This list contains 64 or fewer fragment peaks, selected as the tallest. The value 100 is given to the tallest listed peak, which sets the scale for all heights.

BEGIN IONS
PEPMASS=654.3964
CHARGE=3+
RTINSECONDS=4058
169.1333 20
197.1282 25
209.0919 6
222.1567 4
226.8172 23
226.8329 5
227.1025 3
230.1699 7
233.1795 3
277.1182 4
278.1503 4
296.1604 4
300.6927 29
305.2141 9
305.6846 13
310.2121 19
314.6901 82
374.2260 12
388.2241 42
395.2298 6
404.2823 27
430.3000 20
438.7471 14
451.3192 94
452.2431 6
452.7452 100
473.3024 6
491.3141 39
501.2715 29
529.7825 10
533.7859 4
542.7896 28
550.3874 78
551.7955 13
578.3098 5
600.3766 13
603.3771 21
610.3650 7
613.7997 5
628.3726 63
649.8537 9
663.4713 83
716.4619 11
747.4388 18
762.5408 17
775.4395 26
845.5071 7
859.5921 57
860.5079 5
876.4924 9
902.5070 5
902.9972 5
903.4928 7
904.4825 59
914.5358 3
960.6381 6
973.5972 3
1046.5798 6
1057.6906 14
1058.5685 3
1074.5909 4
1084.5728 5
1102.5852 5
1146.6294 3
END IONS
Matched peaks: 451.3192: y1+ | 550.3874: y2+ | 663.4713: y3+ | 762.5408: y4+ | 859.5921: y5+ | 430.3000: y5++ | 960.6381: y6+ | 1057.6906: y7+ | 404.2823: b1+ | 491.3141: b2+ | 628.3726: b3+ | 314.6901: b3++ | 775.4395: b4+ | 388.2241: b4++ | 904.4825: b5+ | 452.7452: b5++ | 501.2715: b6++ | 1102.5852: b7+ | 551.7955: b7++ | 649.8537: b9++ | 473.3024: b2-H2O+ | 610.3650: b3-H2O+ | 305.6846: b3-H2O++ | 1084.5728: b7-H2O+ | 542.7896: b7-H2O++ | 600.3766: a3+ | 876.4924: a5+ | 1074.5909: a7+ | 169.1333: int. PV-CO | 197.1282: int. PV | 209.0919: int. EP-H2O | 227.1025: int. EP | 277.1182: int. FE | 278.1503: int. PTP-H2O | 296.1604: int. PTP | 310.2121: int. PVL | 395.2298: int. PTPV | 305.2141: whole tag
Sequences that fit: {"(+304.21)-VSHFEPTPVLVK(+304.21)": 0.99}
PTMs: a TMTpro tag on the N-terminus and a TMTpro tag on K12
Chemical formula: C80[13C]14H151N17[15N]4O23
Precursor error: +1.6 ppm
Bond coverage: 11 of 11
Protein: Dihydroorotate dehydrogenase (quinone) (pyrD, Q6MPX3)
Precursor neutral mass: 1960.167 Da
Order not fixed by the main ion series: none

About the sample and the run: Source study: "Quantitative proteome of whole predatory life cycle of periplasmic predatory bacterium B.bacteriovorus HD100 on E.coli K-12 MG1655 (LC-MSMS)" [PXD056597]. Material from Bdellovibrio bacteriovorus HD100 was analysed. Sample details: strain: HD100 and K-12 MG1655; material: cell pellet; genotype: wild type; medium: Ca/HEPES buffer. The digest was prepared with trypsin. Data were collected on Orbitrap Fusion Lumos.